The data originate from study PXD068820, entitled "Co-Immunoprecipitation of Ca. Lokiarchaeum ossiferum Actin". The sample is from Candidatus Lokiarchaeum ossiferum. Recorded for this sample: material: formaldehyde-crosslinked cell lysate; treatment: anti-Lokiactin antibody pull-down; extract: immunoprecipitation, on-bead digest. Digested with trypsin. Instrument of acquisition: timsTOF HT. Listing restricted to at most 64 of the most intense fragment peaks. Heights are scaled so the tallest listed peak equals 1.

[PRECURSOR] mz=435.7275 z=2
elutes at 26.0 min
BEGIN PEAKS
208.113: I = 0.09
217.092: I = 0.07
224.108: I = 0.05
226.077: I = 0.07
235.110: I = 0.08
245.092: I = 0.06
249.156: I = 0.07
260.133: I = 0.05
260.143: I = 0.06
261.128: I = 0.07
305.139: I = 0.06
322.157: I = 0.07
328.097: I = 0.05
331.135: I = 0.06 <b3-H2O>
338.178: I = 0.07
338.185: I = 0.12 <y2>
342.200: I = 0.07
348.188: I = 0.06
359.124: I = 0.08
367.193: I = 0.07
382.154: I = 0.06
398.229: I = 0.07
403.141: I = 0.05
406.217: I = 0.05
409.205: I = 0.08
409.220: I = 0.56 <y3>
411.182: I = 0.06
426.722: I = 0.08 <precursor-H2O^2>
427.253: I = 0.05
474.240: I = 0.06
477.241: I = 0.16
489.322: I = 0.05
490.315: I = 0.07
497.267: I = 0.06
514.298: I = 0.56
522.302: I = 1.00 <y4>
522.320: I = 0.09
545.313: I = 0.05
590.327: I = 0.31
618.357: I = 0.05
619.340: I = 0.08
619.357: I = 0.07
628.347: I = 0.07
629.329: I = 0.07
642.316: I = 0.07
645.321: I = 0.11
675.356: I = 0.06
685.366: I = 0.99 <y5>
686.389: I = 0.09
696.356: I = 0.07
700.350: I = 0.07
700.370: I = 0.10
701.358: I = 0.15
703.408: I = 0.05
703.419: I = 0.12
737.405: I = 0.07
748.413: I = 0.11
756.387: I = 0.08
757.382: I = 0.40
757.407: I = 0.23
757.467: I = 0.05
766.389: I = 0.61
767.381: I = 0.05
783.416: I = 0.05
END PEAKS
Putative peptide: NAYIAYR
Assignment confidence: high
Lower-ranked matches: -
Mass error: +1.0 ppm; Intensity explained: 32%; Backbone bonds with an ion: 4 of 6; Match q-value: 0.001; Source protein: Helicase ATP-binding domain-containing protein (NEF87_001046, A0ABY6HQD2); Protein positions: 574-580; Organism: Candidatus Lokiarchaeum; Stretches of unproven order: N1-A2, Y6-R7